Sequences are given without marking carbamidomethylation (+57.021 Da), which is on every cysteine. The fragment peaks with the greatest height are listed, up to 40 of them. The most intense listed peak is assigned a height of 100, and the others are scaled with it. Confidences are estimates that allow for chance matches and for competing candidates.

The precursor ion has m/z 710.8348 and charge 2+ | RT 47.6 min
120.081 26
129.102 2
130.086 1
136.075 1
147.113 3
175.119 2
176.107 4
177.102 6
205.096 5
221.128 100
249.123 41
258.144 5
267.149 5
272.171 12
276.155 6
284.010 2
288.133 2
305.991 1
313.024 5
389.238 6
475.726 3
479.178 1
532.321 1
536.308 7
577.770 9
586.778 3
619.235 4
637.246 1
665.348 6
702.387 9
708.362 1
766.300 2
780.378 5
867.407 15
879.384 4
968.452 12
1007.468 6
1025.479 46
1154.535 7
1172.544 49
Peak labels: a2 = 221.128 | y10 = 1172.544 | y9 = 1025.479 | b2 = 249.123 | imm F = 120.081 | y7 = 867.407 | y8 = 968.452 | y10-H2O^2 = 577.770 | y10-H2O = 1154.535 | y4 = 536.308 | y5 = 665.348 | internal FG-CO = 177.102 | y2 = 276.155 | y9-H2O = 1007.468 | y3 = 389.238 | internal FG = 205.096 | y6 = 780.378 | y2-H2O = 258.144 | y1 = 147.113 | y8-H2O^2 = 475.726 | y10^2 = 586.778 | y1-H2O = 129.102 | internal SDEF = 479.178 | y1-NH3 = 130.086
Match: TFFGTSDEFIEK
Reliability: very strong
Close rivals: nothing close
Monoisotopic mass: 1419.6558 Da
Mass error: -0.5 ppm
Protein match: Sorting nexin-11 (SNX11, Q9Y5W9)
Location: 87-98
Organism: Homo sapiens

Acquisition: The sample was prepared from Homo sapiens. The peptide ions were fragmented by HCD.